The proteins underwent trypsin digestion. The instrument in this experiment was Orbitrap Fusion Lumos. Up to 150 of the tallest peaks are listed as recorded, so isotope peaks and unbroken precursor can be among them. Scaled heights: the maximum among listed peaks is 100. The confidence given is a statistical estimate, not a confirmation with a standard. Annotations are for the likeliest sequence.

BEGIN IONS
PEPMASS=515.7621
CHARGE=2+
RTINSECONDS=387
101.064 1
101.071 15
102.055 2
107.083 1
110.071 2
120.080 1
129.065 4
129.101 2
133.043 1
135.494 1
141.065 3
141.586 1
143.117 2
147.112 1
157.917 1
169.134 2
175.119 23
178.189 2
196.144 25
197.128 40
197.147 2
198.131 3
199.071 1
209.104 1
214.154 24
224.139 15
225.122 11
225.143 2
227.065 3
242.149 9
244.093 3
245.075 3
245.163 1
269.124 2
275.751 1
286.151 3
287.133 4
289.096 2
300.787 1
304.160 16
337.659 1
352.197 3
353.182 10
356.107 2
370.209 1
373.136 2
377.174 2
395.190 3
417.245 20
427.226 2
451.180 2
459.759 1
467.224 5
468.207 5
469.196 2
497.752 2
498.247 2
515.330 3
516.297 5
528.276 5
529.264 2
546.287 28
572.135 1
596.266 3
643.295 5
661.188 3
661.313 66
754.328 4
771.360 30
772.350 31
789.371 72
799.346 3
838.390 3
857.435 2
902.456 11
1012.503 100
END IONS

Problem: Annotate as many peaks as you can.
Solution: 175.119 [y1 +R] | 304.160 [y2 +E] | 417.245 [y3 +L] | 546.287 [y4 +E] | 661.313 [y5 +D] | 789.371 [y6 +Q] | 395.190 [y6++] | 902.456 [y7 +L] | 242.149 [b2 +QL] | 370.209 [b3 +Q] | 286.151 [y2-H2O] | 287.133 [y2-NH3] | 528.276 [y4-H2O] | 529.264 [y4-NH3] | 771.360 [y6-H2O] | 772.350 [y6-NH3] | 224.139 [b2-H2O] | 225.122 [b2-NH3] | 352.197 [b3-H2O] | 353.182 [b3-NH3] | 467.224 [b4-H2O] | 468.207 [b4-NH3] | 596.266 [b5-H2O] | 838.390 [b7-H2O] | 101.071 [a1] | 214.154 [a2] | 227.065 [internal-DE-H2O] | 244.093 [internal-QD] | 245.075 [internal-DE] | 373.136 [internal-QDE] | 102.055 [E immonium] | 225.143 [b2-H2O isotope]

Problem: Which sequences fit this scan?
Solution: QLQDELER - 0.99

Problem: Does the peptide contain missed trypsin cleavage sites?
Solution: It has none.

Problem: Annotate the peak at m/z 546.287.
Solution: m/z 546.287: y4, the last 4 residues (ELER), charge 1+.